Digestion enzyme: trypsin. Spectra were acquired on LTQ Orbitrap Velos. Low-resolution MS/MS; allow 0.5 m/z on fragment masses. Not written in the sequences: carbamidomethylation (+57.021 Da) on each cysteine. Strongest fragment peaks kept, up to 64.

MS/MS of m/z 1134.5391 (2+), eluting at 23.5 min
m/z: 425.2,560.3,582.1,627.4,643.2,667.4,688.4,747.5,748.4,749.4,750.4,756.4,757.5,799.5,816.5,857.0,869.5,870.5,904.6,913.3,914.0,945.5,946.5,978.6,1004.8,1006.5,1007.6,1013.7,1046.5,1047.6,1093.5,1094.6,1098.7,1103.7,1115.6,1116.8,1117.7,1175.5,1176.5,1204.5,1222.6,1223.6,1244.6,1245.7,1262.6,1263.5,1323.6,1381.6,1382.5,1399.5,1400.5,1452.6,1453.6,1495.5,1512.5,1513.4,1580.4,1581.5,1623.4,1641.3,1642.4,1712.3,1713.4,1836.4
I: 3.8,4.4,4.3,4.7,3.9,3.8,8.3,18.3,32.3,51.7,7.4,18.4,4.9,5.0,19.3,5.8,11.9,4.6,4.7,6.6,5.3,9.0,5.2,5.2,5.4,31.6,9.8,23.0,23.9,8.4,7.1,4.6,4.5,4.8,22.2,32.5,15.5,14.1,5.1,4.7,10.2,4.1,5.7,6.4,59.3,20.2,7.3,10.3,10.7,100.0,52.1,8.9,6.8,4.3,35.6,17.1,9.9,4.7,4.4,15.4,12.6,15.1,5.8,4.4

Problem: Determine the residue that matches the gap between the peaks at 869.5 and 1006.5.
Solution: The spacing comes out at 137.0. That corresponds to histidine (H), residue mass 137.1.

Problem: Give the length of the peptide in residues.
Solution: The peptide has 19 residues.

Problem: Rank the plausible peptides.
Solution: {"LEAELAEIHSETEQQQQER": 0.99}

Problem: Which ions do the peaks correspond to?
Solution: 425.2 = b4-H2O; 560.3 = y4; 627.4 = b6; 688.4 = y5; 756.4 = b7; 757.5 = b7 isotope; 799.5 = y6-NH3; 816.5 = y6; 857.0 = y14++; 869.5 = b8; 870.5 = b8 isotope; 904.6 = y15-H2O++; 945.5 = y7; 946.5 = y7 isotope; 1006.5 = b9; 1007.6 = b9 isotope; 1013.7 = y17++; 1046.5 = y8; 1047.6 = y8 isotope; 1093.5 = b10; 1094.6 = b10 isotope; 1175.5 = y9; 1176.5 = y9 isotope; 1204.5 = b11-H2O; 1222.6 = b11; 1223.6 = b11 isotope; 1244.6 = y10-H2O; 1245.7 = y10-NH3; 1262.6 = y10; 1263.5 = y10 isotope; 1323.6 = b12; 1381.6 = y11-H2O; 1382.5 = y11-NH3; 1399.5 = y11; 1400.5 = y11 isotope; 1452.6 = b13; 1453.6 = b13 isotope; 1512.5 = y12; 1513.4 = y12 isotope